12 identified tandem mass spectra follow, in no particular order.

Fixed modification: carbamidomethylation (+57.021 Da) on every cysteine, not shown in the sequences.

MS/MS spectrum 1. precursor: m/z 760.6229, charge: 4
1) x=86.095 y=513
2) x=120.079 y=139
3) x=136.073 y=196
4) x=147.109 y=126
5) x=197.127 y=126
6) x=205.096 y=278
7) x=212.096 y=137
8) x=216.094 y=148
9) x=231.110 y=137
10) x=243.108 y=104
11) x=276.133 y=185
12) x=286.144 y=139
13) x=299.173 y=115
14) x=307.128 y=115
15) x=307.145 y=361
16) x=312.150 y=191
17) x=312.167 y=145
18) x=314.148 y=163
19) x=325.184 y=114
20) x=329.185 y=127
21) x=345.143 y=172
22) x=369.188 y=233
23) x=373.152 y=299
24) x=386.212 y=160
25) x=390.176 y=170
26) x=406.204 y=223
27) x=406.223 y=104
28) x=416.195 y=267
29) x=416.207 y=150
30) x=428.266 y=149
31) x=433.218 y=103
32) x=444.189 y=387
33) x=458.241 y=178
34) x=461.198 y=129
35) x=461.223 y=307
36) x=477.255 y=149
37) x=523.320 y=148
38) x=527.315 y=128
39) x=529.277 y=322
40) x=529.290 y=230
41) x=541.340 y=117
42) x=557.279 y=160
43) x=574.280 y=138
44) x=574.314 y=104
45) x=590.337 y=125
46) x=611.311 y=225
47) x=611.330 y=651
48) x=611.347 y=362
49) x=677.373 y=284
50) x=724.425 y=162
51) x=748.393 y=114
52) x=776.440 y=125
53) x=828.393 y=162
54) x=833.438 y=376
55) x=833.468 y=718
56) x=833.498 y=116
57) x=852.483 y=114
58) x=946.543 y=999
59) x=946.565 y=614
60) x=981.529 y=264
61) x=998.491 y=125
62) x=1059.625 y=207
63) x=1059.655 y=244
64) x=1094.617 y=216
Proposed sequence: VADPVDSSNLDTCGSISQVIEQLPQPNR
Match confidence: high, 90%
Fragment ions: y3 (386.212), y5 (611.330), y6 (724.425), y7 (852.483), y8 (981.529), y9 (1094.617), y15(2+) (833.438), b3 (286.144), b10 (998.491), y3-NH3 (369.188), Imm-L/I (86.095)

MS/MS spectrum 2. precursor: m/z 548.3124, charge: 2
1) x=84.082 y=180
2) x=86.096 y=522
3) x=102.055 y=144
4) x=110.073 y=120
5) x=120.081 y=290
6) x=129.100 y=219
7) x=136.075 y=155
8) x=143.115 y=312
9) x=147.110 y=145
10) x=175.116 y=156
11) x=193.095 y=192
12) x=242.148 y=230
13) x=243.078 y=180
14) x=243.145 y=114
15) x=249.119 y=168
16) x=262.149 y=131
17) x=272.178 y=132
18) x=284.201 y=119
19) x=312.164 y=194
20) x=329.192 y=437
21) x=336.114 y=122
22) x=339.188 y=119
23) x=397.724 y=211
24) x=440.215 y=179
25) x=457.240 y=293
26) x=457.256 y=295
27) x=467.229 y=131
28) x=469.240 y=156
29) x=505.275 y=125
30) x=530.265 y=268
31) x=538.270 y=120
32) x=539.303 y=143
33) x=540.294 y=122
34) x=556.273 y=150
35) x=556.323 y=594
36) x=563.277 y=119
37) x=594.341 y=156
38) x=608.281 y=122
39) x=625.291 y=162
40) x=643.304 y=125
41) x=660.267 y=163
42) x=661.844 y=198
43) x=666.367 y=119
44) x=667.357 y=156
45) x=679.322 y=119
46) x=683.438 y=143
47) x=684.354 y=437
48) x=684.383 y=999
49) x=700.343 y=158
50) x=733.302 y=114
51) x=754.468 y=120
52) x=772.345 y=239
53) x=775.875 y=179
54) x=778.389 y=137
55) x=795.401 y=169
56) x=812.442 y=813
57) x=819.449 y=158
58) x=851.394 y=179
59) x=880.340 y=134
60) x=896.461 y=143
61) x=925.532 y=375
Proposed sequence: GLLQQVQGPR
Match confidence: very high, 99%
Fragment ions: y1 (175.116), y2 (272.178), y3 (329.192), y4 (457.256), y5 (556.323), y6 (684.383), y7 (812.442), y8 (925.532), b3 (284.201), y3-NH3 (312.164), y6-NH3 (667.357), y7-NH3 (795.401), a2 (143.115), p-H2O(2+) (539.303), Imm-L/I (86.096)

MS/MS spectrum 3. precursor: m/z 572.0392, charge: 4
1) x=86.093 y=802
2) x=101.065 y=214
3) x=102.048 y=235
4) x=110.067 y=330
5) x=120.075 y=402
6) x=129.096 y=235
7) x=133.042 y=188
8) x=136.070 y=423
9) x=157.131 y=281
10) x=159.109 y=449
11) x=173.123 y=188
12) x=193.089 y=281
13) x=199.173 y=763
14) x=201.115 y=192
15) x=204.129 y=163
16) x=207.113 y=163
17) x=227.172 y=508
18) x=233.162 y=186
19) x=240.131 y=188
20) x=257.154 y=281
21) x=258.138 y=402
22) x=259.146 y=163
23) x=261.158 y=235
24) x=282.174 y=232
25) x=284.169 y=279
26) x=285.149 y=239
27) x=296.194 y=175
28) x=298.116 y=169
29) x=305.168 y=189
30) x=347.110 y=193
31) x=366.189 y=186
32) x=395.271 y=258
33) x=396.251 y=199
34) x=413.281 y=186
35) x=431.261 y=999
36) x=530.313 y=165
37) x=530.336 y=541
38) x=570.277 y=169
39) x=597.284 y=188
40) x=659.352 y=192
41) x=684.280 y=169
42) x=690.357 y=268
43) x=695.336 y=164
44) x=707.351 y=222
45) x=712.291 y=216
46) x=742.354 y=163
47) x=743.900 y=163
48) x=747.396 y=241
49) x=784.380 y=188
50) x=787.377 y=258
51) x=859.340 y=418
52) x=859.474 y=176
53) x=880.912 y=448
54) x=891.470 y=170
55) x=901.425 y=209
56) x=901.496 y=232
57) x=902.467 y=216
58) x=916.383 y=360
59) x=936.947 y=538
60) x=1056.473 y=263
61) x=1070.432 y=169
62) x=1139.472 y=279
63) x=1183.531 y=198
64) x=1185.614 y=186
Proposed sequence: ILSVLGECLDHFGPGCVGVQK
Match confidence: high, 90%
Fragment ions: y4 (431.261), y5 (530.336), y6 (690.357), y7 (747.396), y11 (1185.614), y13(2+) (707.351), y14(2+) (787.377), y17(2+) (936.947), b2 (227.172), b4 (413.281), y5-NH3(2+) (257.154), b3-H2O (296.194), b4-H2O (395.271), int PGCVGV (570.277)

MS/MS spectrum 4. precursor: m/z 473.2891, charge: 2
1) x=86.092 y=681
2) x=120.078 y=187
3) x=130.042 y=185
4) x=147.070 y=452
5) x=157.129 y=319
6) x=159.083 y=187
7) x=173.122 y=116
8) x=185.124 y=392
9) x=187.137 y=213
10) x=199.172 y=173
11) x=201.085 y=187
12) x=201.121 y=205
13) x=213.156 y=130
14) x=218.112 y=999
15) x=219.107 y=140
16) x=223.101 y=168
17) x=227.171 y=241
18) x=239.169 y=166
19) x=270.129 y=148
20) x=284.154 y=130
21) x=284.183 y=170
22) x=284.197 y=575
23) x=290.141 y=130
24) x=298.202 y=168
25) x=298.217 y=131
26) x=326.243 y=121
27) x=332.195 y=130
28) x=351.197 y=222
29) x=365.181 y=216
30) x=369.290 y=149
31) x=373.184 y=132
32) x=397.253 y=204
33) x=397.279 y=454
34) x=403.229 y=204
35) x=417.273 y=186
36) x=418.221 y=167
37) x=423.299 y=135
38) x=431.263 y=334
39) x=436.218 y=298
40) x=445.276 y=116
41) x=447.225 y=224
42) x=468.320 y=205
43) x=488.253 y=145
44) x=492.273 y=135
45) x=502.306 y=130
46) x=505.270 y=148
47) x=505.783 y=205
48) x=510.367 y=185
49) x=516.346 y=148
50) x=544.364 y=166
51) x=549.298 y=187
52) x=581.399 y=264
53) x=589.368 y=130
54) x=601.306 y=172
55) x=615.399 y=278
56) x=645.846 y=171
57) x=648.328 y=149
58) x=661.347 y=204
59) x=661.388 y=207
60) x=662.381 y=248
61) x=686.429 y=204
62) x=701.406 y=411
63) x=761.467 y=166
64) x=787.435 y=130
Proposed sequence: LVALARM[+15.9949]R
Match confidence: high, 90%
Fragment ions: y4 (549.298), y5 (662.381), b2 (213.156), b3 (284.197), b4 (397.279), b5 (468.320), a4 (369.290)

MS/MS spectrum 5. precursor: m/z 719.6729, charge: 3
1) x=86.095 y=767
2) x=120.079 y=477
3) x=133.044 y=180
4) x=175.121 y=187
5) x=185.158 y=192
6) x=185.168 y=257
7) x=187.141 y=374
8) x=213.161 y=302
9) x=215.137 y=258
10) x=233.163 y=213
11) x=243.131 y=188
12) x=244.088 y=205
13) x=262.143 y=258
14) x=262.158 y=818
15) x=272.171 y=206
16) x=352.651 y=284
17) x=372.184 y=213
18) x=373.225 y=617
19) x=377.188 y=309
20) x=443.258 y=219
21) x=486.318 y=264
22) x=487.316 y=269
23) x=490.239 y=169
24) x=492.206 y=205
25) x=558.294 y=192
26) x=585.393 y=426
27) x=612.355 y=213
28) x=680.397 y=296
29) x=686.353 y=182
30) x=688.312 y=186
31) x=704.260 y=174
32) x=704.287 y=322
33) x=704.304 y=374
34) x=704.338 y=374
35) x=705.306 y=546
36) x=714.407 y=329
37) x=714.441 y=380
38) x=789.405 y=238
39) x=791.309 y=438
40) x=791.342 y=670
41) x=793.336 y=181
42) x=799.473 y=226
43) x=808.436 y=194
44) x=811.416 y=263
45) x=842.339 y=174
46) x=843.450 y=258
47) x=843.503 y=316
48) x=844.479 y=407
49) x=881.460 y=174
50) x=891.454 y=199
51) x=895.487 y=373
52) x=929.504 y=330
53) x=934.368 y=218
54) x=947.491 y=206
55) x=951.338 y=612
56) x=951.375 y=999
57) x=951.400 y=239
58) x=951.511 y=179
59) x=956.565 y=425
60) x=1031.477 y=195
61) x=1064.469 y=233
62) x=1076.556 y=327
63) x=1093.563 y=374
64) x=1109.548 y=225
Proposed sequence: TLFDQVLEFLCSPDDDSR
Match confidence: high, 90%
Fragment ions: y1 (175.121), y4 (492.206), y6 (704.287), y6(2+) (352.651), y7 (791.309), y8 (951.338), b2 (215.137), b9 (1093.563), b6-H2O (686.353), a2 (187.141), Imm-L/I (86.095), Imm-F (120.079), Imm-C(cam) (133.044)

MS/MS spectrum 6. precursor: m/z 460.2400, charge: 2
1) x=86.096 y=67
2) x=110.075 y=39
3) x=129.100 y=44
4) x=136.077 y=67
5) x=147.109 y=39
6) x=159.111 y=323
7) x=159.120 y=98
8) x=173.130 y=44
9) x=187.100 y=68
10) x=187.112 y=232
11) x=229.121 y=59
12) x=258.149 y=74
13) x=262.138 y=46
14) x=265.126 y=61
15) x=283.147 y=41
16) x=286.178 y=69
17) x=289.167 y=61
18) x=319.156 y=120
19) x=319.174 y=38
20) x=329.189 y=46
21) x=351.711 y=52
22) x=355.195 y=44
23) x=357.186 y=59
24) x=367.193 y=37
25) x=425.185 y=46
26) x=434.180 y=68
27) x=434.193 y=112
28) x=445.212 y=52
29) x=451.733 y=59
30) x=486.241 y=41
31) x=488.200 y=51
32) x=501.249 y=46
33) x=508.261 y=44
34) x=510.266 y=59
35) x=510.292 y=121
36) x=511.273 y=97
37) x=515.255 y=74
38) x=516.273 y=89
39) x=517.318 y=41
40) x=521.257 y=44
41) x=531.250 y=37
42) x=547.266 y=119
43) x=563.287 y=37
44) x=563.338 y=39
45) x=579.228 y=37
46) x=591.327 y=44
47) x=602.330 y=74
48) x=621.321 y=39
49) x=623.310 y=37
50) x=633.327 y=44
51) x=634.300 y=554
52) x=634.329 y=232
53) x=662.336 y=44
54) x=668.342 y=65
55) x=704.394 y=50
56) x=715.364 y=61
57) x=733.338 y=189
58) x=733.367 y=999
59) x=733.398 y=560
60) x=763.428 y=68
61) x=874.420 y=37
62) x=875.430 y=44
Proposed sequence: SVVSLDGDK
Match confidence: very high, 99%
Fragment ions: y1 (147.109), y2 (262.138), y3 (319.156), y4 (434.193), y5 (547.266), y6 (634.300), y7 (733.367), y7(2+) (367.193), b3 (286.178), y1-H2O (129.100), y7-H2O (715.364), b4-H2O (355.195), a2 (159.111), p-NH3(2+) (451.733), Imm-L/I (86.096)

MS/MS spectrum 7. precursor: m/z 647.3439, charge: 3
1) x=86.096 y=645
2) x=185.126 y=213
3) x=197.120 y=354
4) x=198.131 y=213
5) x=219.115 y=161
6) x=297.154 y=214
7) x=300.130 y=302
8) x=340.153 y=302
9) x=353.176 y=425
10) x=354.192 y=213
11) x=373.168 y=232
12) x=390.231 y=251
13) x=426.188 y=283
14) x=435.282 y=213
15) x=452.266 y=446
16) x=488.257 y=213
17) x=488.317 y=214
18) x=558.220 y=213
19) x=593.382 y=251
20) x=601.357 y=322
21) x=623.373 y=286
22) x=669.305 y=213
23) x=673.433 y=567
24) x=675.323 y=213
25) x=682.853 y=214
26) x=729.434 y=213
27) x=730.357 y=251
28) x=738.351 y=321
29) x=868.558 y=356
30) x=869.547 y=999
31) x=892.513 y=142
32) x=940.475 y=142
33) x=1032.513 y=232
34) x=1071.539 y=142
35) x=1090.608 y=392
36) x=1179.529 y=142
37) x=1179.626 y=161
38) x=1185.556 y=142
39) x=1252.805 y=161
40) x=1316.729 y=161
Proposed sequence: [-17.0265]-QLQVVPLFGDMQIELAR
Match confidence: high, 90%
Fragment ions: y5 (601.357), y6 (729.434), y8(2+) (488.257), y9 (1032.513), b3 (353.176), Imm-L/I (86.096)

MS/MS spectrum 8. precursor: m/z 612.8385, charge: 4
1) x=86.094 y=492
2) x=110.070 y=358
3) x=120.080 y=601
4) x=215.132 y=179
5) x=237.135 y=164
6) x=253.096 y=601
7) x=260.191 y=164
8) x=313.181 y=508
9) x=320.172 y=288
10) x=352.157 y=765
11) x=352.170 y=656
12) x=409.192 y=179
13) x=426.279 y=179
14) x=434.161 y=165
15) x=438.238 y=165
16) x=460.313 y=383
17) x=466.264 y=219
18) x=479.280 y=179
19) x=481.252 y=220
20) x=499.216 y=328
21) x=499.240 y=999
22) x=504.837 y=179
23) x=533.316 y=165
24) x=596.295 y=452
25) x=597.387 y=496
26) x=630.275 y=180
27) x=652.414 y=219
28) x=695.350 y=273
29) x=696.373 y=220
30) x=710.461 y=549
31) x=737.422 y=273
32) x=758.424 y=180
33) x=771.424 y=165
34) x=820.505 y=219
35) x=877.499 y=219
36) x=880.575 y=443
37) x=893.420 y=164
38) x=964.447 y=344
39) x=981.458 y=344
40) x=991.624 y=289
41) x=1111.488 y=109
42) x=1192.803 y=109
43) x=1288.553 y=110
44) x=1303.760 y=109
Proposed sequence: DHVFPVNDGFQALQGIIHSILK
Match confidence: high, 90%
Fragment ions: y4 (460.313), y5 (597.387), y6 (710.461), y8 (880.575), y16(2+) (877.499), b2 (253.096), b3 (352.157), b4 (499.240), b5 (596.295), b6 (695.350), b9 (981.458), y12-NH3 (1303.760), b10-NH3 (1111.488), Imm-L/I (86.094), Imm-H (110.070), Imm-F (120.080)

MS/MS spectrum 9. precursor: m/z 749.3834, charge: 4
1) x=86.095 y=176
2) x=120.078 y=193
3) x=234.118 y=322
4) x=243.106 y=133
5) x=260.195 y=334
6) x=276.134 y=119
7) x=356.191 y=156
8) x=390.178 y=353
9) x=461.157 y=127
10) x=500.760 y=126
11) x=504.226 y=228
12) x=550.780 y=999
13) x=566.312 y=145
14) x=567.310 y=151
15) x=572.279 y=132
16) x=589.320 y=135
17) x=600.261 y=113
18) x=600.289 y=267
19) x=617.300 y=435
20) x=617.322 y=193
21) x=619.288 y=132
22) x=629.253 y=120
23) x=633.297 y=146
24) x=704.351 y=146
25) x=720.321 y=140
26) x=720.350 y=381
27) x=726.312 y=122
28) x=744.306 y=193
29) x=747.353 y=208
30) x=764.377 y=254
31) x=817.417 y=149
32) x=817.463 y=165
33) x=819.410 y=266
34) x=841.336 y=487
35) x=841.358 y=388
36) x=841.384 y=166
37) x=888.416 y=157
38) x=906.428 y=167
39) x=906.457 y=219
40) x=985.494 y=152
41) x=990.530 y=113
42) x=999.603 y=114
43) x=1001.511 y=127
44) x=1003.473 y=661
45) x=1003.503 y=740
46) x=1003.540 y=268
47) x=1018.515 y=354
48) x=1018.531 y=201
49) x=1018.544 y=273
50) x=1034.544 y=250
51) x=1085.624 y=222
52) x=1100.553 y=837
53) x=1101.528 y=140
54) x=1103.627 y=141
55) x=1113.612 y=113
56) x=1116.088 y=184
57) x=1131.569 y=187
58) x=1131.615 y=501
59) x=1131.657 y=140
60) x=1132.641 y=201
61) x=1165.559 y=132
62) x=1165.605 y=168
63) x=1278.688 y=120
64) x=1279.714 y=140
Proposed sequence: NFQNIFPPSATLHLSNIPPSVSEEDLK
Match confidence: high, 90%
Fragment ions: y2 (260.195), y5 (633.297), y6 (720.350), y7 (819.410), y8 (906.428), y9 (1003.503), y10 (1100.553), y10(2+) (550.780), y21(2+) (1116.088), b3 (390.178), b4 (504.226), b5 (617.300), b6 (764.377), y8-H2O (888.416), y9-H2O (985.494), b5-NH3 (600.289), b6-NH3 (747.353), int FQ (276.134), int SEED (461.157), Imm-L/I (86.095), Imm-F (120.078)

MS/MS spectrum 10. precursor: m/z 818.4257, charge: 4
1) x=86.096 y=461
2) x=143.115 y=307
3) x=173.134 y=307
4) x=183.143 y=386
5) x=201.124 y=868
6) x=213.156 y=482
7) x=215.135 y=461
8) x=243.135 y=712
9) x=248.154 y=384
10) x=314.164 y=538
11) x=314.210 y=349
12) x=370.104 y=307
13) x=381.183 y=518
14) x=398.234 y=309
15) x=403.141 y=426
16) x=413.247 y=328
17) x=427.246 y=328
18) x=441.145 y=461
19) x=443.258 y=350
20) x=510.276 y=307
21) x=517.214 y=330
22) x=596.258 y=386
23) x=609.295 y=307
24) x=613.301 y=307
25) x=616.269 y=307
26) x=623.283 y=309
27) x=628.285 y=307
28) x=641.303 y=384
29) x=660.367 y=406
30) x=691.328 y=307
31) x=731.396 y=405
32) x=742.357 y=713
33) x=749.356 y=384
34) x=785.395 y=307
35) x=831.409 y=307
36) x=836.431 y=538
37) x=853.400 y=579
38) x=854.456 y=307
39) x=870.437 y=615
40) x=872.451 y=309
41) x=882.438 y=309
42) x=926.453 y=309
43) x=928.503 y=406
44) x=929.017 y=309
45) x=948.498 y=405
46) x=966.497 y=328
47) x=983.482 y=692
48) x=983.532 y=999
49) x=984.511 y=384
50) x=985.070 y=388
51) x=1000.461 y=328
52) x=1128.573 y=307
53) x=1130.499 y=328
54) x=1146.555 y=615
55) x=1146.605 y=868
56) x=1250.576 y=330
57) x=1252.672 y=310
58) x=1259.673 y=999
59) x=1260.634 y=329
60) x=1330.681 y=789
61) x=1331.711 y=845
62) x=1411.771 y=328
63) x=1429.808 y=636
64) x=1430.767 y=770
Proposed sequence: SLLESCPINCQLLEALVALYLQTNQHDK
Match confidence: high, 90%
Fragment ions: y5 (641.303), y6 (742.357), y8 (983.482), y9 (1146.555), y11 (1330.681), y16(2+) (928.503), b2 (201.124), b3 (314.210), b4 (443.258), y3-H2O (381.183), y5-H2O (623.283), b8-H2O (882.438), int NCQ (403.141), Imm-L/I (86.096)

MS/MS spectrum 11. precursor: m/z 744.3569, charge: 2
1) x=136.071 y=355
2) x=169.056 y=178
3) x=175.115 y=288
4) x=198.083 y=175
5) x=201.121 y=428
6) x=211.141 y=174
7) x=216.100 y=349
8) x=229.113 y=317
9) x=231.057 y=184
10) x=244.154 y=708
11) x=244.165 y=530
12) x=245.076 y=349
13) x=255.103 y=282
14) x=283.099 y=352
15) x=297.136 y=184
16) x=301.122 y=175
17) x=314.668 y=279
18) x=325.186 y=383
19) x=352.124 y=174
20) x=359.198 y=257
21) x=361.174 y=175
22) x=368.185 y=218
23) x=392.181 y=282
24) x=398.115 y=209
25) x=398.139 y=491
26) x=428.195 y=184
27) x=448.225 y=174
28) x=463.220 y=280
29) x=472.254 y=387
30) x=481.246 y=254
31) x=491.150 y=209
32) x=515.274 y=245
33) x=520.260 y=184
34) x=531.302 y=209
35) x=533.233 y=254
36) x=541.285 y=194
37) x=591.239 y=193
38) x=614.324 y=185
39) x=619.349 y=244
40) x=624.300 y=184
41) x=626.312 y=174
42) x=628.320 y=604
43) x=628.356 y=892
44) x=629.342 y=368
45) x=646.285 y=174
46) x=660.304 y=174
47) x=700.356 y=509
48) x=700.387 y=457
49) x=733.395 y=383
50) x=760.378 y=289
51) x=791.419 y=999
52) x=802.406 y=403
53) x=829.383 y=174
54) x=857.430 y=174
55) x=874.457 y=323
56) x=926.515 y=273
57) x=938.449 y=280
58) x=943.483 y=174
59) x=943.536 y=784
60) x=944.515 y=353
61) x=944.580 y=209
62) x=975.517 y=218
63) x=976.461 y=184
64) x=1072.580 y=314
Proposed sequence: EGGGDEPLNFLDPK
Match confidence: high, 90%
Fragment ions: y2 (244.165), y3 (359.198), y5 (619.349), y6 (733.395), y8 (943.536), y9 (1072.580), b4 (301.122), y8-NH3 (926.515), b5-H2O (398.139), a3 (216.100)

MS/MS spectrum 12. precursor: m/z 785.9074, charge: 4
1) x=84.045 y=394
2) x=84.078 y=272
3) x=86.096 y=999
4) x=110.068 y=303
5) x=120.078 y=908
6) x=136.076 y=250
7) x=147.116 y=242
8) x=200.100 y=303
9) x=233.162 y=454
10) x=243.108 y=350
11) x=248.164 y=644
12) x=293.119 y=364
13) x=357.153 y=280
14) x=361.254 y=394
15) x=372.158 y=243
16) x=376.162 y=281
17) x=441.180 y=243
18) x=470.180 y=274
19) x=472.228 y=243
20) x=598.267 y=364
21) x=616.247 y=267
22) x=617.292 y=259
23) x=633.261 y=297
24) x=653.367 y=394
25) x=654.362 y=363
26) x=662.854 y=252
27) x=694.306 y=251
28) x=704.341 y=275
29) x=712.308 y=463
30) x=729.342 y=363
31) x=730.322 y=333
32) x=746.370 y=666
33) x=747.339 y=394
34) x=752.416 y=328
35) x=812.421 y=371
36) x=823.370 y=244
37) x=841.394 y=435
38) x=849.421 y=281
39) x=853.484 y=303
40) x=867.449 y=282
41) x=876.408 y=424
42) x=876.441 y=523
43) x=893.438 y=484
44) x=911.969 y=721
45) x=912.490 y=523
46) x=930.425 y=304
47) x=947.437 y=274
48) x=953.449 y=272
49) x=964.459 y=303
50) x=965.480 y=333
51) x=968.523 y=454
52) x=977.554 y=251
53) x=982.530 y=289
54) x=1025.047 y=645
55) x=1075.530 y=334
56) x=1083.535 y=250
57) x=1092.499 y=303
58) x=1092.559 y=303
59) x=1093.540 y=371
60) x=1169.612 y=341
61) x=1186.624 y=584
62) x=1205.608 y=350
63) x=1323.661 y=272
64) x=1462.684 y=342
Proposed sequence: IFNNQEFAQLLAQSVNHGFETVYELTK
Match confidence: high, 90%
Fragment ions: y1 (147.116), y2 (248.164), y3 (361.254), y5 (653.367), y6 (752.416), y7 (853.484), y8 (982.530), y10 (1186.624), y11 (1323.661), y14(2+) (812.421), y15(2+) (876.441), y16(2+) (911.969), y18(2+) (1025.047), b5 (617.292), b7 (893.438), b8 (964.459), b9 (1092.499), b10 (1205.608), y8-NH3 (965.480), y15-H2O(2+) (867.449), b4-NH3 (472.228), b7-NH3 (876.408), b8-NH3 (947.437), a2 (233.162), int NNQ (357.153), int FNN (376.162), Imm-E-H2O (84.045), Imm-L/I (86.096), Imm-F (120.078), Imm-Y (136.076)

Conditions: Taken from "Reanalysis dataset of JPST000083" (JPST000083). Biological source: Homo sapiens. Deep proteome profiling of a human induced pluripotent stem cell line by single-shot LC-MS/MS on a two-meter monolithic silica C18 capillary column without prefractionation. there are no experimental groups. Digestion of the proteins employed trypsin. Instrument of acquisition: TripleTOF 5600.